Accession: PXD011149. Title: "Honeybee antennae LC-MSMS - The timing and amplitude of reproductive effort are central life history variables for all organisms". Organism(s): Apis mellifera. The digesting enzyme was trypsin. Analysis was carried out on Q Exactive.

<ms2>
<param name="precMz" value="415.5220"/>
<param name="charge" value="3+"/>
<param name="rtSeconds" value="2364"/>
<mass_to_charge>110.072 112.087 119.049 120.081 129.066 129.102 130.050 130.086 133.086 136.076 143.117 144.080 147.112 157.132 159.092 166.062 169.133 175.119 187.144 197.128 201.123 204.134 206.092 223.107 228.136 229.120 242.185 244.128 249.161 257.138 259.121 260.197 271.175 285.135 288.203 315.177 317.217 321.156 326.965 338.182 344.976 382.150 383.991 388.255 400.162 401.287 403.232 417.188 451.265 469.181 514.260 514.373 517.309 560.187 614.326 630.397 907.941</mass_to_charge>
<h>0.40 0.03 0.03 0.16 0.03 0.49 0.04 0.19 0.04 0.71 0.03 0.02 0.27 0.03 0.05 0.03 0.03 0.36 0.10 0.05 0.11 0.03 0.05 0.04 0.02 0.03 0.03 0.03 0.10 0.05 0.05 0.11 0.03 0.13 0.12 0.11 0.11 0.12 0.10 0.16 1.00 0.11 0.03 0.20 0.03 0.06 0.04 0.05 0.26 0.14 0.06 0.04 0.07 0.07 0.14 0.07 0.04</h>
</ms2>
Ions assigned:
110.072  immonium H
112.087  immonium R-NH3
120.081  immonium F
136.076  immonium Y
175.119  y1
257.138  a2
285.135  b2
321.156  y2-NH3
338.182  y2
382.150  b3-H2O
400.162  b3
451.265  y3
560.187  b4
614.326  y4
Peptide call: HFDC(cam)AYIYR
Assignment confidence: 0.99
Elemental formula: C57H77N15O15S | Monoisotopic mass: 1243.5444 Da | Intensity explained: 39% | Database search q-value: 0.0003 | Protein match: tRNA (guanine(26)-N(2))-dimethyltransferase (LOC552018, A0A7M7GNJ2) | Order not fixed by the main ion series: H1-F2